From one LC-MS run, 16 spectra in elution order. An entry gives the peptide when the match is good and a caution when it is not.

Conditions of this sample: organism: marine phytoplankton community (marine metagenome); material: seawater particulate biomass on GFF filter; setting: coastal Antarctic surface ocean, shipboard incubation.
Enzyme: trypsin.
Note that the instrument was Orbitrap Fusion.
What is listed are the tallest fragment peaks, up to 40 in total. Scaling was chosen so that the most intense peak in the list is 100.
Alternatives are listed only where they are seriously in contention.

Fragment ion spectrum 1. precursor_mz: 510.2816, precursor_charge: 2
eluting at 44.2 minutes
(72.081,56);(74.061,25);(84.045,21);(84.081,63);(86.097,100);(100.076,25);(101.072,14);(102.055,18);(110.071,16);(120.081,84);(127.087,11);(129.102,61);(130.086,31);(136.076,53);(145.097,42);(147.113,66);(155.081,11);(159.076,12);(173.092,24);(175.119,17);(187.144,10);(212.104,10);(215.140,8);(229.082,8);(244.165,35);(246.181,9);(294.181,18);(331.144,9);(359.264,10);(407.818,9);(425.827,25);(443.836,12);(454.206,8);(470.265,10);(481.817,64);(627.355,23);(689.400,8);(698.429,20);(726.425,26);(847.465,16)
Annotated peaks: 147.113: y(1)+ | 246.181: y(2)+ | 359.264: y(3)+ | 689.400: y(6)+ | 847.465: y(8)+ | 173.092: b(2)+ | 129.102: y(1)-H2O+ | 130.086: y(1)-NH3+ | 155.081: b(2)-H2O+ | 212.104: b(3)-H2O+ | 145.097: a(2)+ | 331.144: internal-C[+57.0215]AV | 72.081: imm(V) | 74.061: imm(T) | 84.081: imm(K-NH3) | 86.097: imm(L/I)
Best hit: ATGTC[+57.0215]AVLVK, very high
Explained intensity: 50%

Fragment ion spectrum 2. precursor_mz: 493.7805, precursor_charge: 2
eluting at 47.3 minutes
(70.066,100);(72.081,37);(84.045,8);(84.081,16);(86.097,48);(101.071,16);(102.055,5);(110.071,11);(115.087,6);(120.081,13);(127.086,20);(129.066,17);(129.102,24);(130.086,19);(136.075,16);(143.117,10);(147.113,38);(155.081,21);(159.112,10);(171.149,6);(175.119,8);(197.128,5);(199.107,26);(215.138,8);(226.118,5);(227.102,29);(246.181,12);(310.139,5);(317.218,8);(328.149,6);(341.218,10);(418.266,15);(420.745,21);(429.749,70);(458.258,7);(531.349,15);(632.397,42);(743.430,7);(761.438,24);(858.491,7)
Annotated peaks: 147.113: y(1)+ | 246.181: y(2)+ | 317.218: y(3)+ | 418.266: y(4)+ | 531.349: y(5)+ | 632.397: y(6)+ | 761.438: y(7)+ | 858.491: y(8)+ | 429.749: y(8)++ | 458.258: y(9)++ | 129.066: b(2)+ | 226.118: b(3)+ | 129.102: y(1)-H2O+ | 130.086: y(1)-NH3+ | 743.430: y(7)-H2O+ | 420.745: y(8)-H2O++ | 101.071: a(2)+ | 127.086: internal-GP-CO | 155.081: internal-GP | 197.128: internal-TI-H2O | 199.107: internal-PE-CO | 215.138: internal-TI | 227.102: internal-PE | 310.139: internal-PET-H2O | 328.149: internal-PET | 70.066: imm(P) | 72.081: imm(V) | 84.045: imm(E-H2O) | 84.081: imm(K-NH3) | 86.097: imm(L/I) | 102.055: imm(E)
Best hit: AGPETITAVK, very high
Explained intensity: 88%

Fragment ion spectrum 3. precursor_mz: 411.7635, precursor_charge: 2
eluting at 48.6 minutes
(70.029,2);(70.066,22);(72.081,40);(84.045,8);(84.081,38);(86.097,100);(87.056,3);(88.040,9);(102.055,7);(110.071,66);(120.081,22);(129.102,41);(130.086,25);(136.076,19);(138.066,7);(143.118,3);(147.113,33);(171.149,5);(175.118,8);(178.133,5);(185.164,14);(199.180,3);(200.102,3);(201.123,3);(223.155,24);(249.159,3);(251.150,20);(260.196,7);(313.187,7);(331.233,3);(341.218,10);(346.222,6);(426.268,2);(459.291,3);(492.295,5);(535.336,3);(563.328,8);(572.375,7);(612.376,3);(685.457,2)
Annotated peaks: 147.113: y(1)+ | 260.196: y(2)+ | 331.233: y(3)+ | 459.291: y(4)+ | 572.375: y(5)+ | 685.457: y(6)+ | 251.150: b(2)+ | 492.295: b(4)+ | 563.328: b(5)+ | 129.102: y(1)-H2O+ | 130.086: y(1)-NH3+ | 346.222: b(3)-H2O+ | 223.155: a(2)+ | 535.336: a(5)+ | 200.102: internal-QA | 313.187: internal-LQA | 426.268: internal-LLQA | 84.045: imm(Q-NH3) | 84.081: imm(K-NH3) | 86.097: imm(L/I) | 110.071: imm(H)
Best hit: HLLQALK, very high
Explained intensity: 69%

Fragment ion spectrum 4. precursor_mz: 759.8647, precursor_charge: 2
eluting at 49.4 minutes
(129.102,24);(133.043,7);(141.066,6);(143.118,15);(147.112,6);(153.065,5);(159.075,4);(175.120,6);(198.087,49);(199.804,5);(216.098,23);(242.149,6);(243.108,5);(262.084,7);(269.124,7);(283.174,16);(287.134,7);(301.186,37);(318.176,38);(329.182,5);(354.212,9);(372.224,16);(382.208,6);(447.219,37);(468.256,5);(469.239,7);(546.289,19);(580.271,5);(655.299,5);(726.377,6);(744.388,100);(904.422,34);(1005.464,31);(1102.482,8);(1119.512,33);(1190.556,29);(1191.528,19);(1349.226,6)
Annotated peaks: 147.112: y(1)+ | 318.176: y(4)+ | 447.219: y(5)+ | 546.289: y(6)+ | 744.388: y(8)+ | 904.422: y(9)+ | 1005.464: y(10)+ | 1119.512: y(11)+ | 1190.556: y(12)+ | 159.075: b(2)+ | 216.098: b(3)+ | 329.182: b(4)+ | 129.102: y(1)-H2O+ | 726.377: y(8)-H2O+ | 1102.482: y(11)-NH3+ | 141.066: b(2)-H2O+ | 198.087: b(3)-H2O+ | 382.208: b(5)-H2O+ | 301.186: a(4)+ | 242.149: internal-GLA | 262.084: internal-TC[+57.0215] | 269.124: internal-ANT-H2O | 287.134: internal-ANT | 133.043: imm(C(cam))
Best hit: GTGLANTC[+57.0215]PTVEGGGK, very high
Explained intensity: 81%

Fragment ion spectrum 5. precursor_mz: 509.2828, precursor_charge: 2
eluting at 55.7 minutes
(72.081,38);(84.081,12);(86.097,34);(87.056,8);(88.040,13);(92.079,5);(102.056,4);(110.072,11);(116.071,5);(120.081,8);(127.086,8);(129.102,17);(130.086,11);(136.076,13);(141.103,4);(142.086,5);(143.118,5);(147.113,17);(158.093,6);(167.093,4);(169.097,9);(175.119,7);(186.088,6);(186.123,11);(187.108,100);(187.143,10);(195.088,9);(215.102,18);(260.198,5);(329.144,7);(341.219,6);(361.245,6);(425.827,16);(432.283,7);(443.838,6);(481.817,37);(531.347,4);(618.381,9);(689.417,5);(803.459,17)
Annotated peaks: 147.113: y(1)+ | 260.198: y(2)+ | 361.245: y(3)+ | 432.283: y(4)+ | 531.347: y(5)+ | 618.381: y(6)+ | 689.417: y(7)+ | 803.459: y(8)+ | 215.102: b(2)+ | 329.144: b(3)+ | 129.102: y(1)-H2O+ | 130.086: y(1)-NH3+ | 88.040: a(1)+ | 187.108: a(2)+ | 158.093: internal-NA-CO | 186.088: internal-NA | 72.081: imm(V) | 84.081: imm(K-NH3) | 86.097: imm(L/I) | 87.056: imm(N)
Best hit: DVNASVATIK, very high
Explained intensity: 65%

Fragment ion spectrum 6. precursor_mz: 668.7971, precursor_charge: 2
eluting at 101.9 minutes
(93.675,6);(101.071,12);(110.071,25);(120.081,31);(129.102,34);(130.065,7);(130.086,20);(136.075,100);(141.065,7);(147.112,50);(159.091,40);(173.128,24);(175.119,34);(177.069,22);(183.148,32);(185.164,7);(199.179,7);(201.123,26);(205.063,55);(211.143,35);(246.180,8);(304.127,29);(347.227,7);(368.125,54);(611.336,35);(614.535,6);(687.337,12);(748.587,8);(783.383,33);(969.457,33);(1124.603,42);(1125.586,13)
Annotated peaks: 147.112: y(1)+ | 246.180: y(2)+ | 347.227: y(3)+ | 783.383: y(7)+ | 969.457: y(8)+ | 205.063: b(2)+ | 368.125: b(3)+ | 129.102: y(1)-H2O+ | 130.086: y(1)-NH3+ | 141.065: b(2)-CH4SO+ | 304.127: b(3)-CH4SO+ | 177.069: a(2)+ | 173.128: internal-TV-CO | 201.123: internal-TV | 136.075: imm(Y) | 159.091: imm(W)
Best hit: M[+15.9949]GYWDASYTVK, very high
Explained intensity: 63%

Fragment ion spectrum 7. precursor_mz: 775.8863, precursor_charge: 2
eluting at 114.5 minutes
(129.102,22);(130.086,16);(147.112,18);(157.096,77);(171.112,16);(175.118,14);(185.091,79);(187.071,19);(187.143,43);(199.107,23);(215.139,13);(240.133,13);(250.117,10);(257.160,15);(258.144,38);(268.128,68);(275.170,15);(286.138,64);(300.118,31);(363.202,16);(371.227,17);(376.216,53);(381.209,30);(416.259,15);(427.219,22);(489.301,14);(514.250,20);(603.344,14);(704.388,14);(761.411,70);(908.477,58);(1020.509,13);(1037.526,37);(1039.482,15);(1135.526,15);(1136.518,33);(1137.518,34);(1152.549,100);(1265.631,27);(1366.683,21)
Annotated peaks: 147.112: y(1)+ | 275.170: y(2)+ | 376.216: y(3)+ | 489.301: y(4)+ | 603.344: y(5)+ | 704.388: y(6)+ | 761.411: y(7)+ | 381.209: y(7)++ | 908.477: y(8)+ | 1037.526: y(9)+ | 1152.549: y(10)+ | 1265.631: y(11)+ | 1366.683: y(12)+ | 185.091: b(2)+ | 286.138: b(3)+ | 514.250: b(5)+ | 129.102: y(1)-H2O+ | 130.086: y(1)-NH3+ | 257.160: y(2)-H2O+ | 1135.526: y(10)-NH3+ | 268.128: b(3)-H2O+ | 157.096: a(2)+ | 258.144: a(3)+ | 171.112: internal-PT-CO | 187.143: internal-TL-CO | 199.107: internal-PT | 215.139: internal-TL | 427.219: internal-PTLD
Best hit: SPTLDEFGTNLTQK, very high
Explained intensity: 81%

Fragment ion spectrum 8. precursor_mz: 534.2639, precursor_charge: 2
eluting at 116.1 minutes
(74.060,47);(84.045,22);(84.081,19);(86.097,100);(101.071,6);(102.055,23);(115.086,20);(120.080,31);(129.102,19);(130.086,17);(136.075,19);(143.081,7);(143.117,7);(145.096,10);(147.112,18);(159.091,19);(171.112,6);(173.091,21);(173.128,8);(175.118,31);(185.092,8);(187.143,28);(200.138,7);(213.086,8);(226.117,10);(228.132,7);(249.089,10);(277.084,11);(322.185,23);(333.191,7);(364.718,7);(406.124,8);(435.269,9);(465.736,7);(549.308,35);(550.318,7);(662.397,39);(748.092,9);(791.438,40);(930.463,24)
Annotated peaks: 175.118: y(1)+ | 322.185: y(2)+ | 435.269: y(3)+ | 549.308: y(4)+ | 662.397: y(5)+ | 791.438: y(6)+ | 277.084: b(2)+ | 406.124: b(3)+ | 213.086: b(2)-CH4SO+ | 249.089: a(2)+ | 200.138: internal-LN-CO | 228.132: internal-LN | 84.045: imm(E-H2O) | 86.097: imm(L/I) | 102.055: imm(E) | 120.080: imm(F)
Best hit: M[+15.9949]EELNLFR, very high
Explained intensity: 54%

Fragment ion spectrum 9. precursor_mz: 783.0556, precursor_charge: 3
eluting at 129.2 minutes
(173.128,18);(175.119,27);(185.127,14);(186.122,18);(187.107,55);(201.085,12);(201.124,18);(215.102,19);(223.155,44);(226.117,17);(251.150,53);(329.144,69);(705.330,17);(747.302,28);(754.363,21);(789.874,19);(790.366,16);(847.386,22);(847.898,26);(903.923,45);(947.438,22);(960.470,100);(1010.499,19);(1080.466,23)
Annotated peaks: 175.119: y(1)+ | 1080.466: y(9)+ | 754.363: y(13)++ | 789.874: y(14)++ | 847.386: y(15)++ | 903.923: y(16)++ | 960.470: y(17)++ | 215.102: b(2)+ | 329.144: b(3)+ | 187.107: a(2)+ | 173.128: internal-TV-CO | 201.085: internal-AE | 201.124: internal-TV
Best hit: DVNVIIDAATVRPTDDYNAER, high
Explained intensity: 62%

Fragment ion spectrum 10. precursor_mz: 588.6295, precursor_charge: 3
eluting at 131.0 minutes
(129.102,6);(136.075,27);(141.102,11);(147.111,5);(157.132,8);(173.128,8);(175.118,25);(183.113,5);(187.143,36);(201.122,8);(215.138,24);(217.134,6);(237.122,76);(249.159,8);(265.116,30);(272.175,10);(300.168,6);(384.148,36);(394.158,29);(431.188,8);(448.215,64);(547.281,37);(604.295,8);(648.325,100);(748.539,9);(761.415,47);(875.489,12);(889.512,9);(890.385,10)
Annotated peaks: 175.118: y(1)+ | 448.215: y(4)+ | 547.281: y(5)+ | 648.325: y(6)+ | 761.415: y(7)+ | 265.116: b(2)+ | 394.158: b(3)+ | 604.295: b(5)+ | 890.385: b(8)+ | 431.188: y(4)-NH3+ | 237.122: a(2)+ | 173.128: internal-TV-CO | 183.113: internal-TV-H2O | 187.143: internal-IT-CO | 201.122: internal-TV | 215.138: internal-IT | 384.148: internal-PDGN | 136.075: imm(Y)
Best hit: TYELPDGNIITVGSER, very high
Explained intensity: 87%

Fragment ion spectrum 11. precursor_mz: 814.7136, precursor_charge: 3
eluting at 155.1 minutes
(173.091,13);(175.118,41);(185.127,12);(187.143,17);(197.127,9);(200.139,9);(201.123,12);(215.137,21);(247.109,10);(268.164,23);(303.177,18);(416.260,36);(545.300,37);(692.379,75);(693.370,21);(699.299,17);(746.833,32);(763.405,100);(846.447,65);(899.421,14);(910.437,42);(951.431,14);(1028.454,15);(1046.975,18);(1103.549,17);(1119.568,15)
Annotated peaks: 175.118: y(1)+ | 303.177: y(3)+ | 416.260: y(4)+ | 545.300: y(5)+ | 692.379: y(6)+ | 763.405: y(7)+ | 910.437: y(8)+ | 1028.454: y(19)++ | 173.091: b(2)+ | 846.447: y(8)-CH4SO+ | 1119.568: y(11)-CH4SO+ | 268.164: b(3)-H2O+ | 185.127: internal-IA | 187.143: internal-TL-CO | 197.127: internal-TL-H2O | 215.137: internal-TL | 247.109: internal-VM[+15.9949]
Best hit: ATLTDGAYHDVDSSVM[+15.9949]AFEIAGR, high
Explained intensity: 78%

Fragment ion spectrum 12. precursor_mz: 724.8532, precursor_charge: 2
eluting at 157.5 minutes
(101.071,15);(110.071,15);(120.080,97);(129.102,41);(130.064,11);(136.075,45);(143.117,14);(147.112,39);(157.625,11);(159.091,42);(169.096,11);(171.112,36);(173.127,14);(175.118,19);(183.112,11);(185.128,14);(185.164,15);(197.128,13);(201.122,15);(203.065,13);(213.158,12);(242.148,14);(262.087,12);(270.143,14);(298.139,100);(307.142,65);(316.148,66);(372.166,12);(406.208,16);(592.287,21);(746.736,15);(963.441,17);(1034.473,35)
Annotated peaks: 147.112: y(1)+ | 307.142: y(2)+ | 406.208: y(3)+ | 592.287: y(4)+ | 963.441: y(7)+ | 1034.473: y(8)+ | 203.065: b(2)+ | 316.148: b(3)+ | 129.102: y(1)-H2O+ | 298.139: b(3)-H2O+ | 143.117: internal-VA-CO | 171.112: internal-VA | 173.127: internal-SI-CO | 183.112: internal-SI-H2O | 185.164: internal-IV-CO | 201.122: internal-SI | 213.158: internal-IV | 372.166: internal-GWQ | 101.071: imm(Q) | 159.091: imm(W)
Best hit: DSIVAGWQWVC[+57.0215]K, very high
Explained intensity: 67%

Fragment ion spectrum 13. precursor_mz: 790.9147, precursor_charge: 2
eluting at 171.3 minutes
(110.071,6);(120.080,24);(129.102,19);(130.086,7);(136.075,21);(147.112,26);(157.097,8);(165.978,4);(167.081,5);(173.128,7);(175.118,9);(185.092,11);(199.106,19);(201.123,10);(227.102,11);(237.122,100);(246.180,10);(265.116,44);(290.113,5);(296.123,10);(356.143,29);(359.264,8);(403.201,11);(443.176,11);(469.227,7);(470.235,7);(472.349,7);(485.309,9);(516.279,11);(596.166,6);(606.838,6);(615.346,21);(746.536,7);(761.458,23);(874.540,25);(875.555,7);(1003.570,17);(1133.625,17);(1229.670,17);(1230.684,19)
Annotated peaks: 147.112: y(1)+ | 246.180: y(2)+ | 359.264: y(3)+ | 472.349: y(4)+ | 761.458: y(7)+ | 874.540: y(8)+ | 1003.570: y(9)+ | 1229.670: y(11)+ | 615.346: y(11)++ | 265.116: b(2)+ | 129.102: y(1)-H2O+ | 130.086: y(1)-NH3+ | 606.838: y(11)-NH3++ | 237.122: a(2)+ | 157.097: internal-SP-CO | 167.081: internal-SP-H2O | 173.128: internal-IS-CO | 185.092: internal-SP | 199.106: internal-PE-CO | 201.123: internal-IS | 227.102: internal-PE | 290.113: internal-SAM | 356.143: internal-PEE | 403.201: internal-ISAM | 443.176: internal-SPEE | 469.227: internal-PEEI | 136.075: imm(Y) | 1230.684: y(11)+ iso1
Best hit: TYSPEEISAMILVK, very high
Explained intensity: 81%

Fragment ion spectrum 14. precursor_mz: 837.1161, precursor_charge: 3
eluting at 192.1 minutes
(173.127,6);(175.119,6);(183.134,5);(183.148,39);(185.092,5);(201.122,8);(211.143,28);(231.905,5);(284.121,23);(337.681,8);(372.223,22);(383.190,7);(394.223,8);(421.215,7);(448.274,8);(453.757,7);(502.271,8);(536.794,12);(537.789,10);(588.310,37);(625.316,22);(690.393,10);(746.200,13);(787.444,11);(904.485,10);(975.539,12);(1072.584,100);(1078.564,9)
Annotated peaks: 448.274: y(4)+ | 690.393: y(6)+ | 904.485: y(8)+ | 975.539: y(9)+ | 1072.584: y(10)+ | 536.794: y(10)++ | 211.143: b(2)+ | 787.444: b(8)+ | 394.223: b(8)++ | 183.148: a(2)+ | 185.092: internal-PS | 284.121: internal-PAD | 383.190: internal-PADV | 421.215: internal-PSVH | 625.316: internal-PADVLE
Best hit: LPPSVHVGLFSATMPADVLELTSK, high
Explained intensity: 68%

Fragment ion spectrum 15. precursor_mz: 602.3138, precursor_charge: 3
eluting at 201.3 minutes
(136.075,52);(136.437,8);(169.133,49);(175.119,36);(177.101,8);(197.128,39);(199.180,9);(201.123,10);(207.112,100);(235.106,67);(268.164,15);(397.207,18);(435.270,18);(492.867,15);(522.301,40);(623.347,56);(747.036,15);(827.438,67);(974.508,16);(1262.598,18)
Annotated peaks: 175.119: y(1)+ | 435.270: y(3)+ | 522.301: y(4)+ | 623.347: y(5)+ | 827.438: y(7)+ | 974.508: y(8)+ | 235.106: b(2)+ | 207.112: a(2)+ | 169.133: internal-PV-CO | 197.128: internal-PV | 268.164: internal-PVA | 397.207: internal-PVAE | 136.075: imm(Y)
Best hit: AYLPVAESFGFTSFLR, high
Explained intensity: 87%

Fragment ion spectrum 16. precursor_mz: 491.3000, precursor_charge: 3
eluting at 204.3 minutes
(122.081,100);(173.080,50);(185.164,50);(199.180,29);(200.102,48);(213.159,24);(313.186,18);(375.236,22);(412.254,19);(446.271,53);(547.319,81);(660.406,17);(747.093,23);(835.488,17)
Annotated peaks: 375.236: y(3)+ | 446.271: y(4)+ | 547.319: y(5)+ | 660.406: y(6)+ | 213.159: b(2)+ | 412.254: b(4)+ | 185.164: a(2)+ | 200.102: internal-AQ | 313.186: internal-AQI
Best hit: LVAQIISSLTASLR, moderate; else LVAQIISSITASLR, very low
I/L variants: identical fragment masses.